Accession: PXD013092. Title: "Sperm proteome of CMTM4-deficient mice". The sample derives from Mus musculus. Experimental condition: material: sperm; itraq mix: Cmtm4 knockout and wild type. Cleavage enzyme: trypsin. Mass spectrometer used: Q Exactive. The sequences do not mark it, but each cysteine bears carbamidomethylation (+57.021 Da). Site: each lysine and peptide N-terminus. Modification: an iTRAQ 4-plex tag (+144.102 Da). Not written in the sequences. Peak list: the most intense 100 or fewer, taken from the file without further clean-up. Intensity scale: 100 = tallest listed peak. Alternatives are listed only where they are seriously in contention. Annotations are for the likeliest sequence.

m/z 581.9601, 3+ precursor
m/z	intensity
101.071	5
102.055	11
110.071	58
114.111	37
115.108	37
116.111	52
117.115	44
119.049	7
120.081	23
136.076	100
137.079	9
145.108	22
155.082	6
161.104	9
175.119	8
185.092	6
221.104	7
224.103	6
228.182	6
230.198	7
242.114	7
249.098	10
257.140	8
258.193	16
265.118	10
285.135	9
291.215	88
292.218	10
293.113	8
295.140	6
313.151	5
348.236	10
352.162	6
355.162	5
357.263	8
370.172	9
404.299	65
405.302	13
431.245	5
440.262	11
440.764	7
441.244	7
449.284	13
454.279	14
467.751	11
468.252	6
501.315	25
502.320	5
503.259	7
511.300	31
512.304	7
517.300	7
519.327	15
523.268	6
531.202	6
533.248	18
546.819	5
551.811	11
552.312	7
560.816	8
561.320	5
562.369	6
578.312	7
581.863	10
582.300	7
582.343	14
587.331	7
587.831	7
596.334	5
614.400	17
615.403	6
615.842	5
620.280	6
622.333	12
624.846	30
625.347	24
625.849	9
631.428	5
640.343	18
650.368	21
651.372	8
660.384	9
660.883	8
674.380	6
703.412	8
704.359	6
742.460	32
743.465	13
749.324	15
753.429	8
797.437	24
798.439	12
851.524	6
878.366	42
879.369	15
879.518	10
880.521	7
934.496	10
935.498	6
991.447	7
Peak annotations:
ion	m/z
y1 +K	291.215
y2 +Y	454.279
y3 +G	511.300
y4 +E	640.343
y5 +L	753.429
b3 +SWD	533.248
b4 +S	620.280
b5 +E	749.324
b6 +E	878.366
b7 +I	991.447
y4-H2O	622.333
imm E	102.055
imm Y	136.076
tag ion	145.108
tag reporter	114.111
tag reporter	115.108
tag reporter	116.111
tag reporter	117.115
imm Y 13C	137.079
y1 13C	292.218
y3 13C	512.304
b6 13C	879.369
Possible sequences:
  SWDSEEILEGYK [99%]
Modified residues: only the fixed ones
Formula: C73[13C]6H118N16[15N]2O26
Calculated monoisotopic mass: 1742.8607 Da
Mass error: -1.3 ppm
Intensity explained: 41%
Bonds covered: 9 of 11
From protein: Asparagine--tRNA ligase, cytoplasmic (Nars1, Q8BP47)
Protein positions: 490-501
Order not shown by the fragments: S1-D3